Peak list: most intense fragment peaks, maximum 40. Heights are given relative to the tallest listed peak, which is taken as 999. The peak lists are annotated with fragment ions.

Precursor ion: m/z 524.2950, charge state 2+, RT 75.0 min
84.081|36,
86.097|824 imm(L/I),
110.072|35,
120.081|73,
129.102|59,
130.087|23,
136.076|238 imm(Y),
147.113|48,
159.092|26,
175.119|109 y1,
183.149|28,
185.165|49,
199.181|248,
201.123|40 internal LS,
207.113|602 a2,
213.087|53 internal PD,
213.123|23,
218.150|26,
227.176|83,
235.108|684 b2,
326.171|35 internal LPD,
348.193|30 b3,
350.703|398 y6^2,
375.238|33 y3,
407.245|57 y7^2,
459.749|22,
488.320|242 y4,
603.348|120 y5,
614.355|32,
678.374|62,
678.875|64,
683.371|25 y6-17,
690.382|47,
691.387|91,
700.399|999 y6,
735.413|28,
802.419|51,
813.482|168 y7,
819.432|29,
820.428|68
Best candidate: AYLPDLSLR
Conf.: almost certain
Modified residues: none | Share of listed intensity explained: 79% | Backbone bonds with an ion: 6 of 8 | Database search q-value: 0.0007 | From protein: ABC transporter ATP-binding protein/permease (EHO51_00015, A0A3G8M9E7) | Precursor neutral mass: 1046.575 Da | Order not fixed by the main ion series: A1-Y2, S7-L8

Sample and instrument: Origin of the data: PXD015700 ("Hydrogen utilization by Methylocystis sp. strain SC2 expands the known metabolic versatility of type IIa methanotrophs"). organism=Methylocystis hydrogenophila. Experimental condition: strain: SC2; material: cells. Digestion of the proteins employed trypsin. The spectra were recorded on Q Exactive.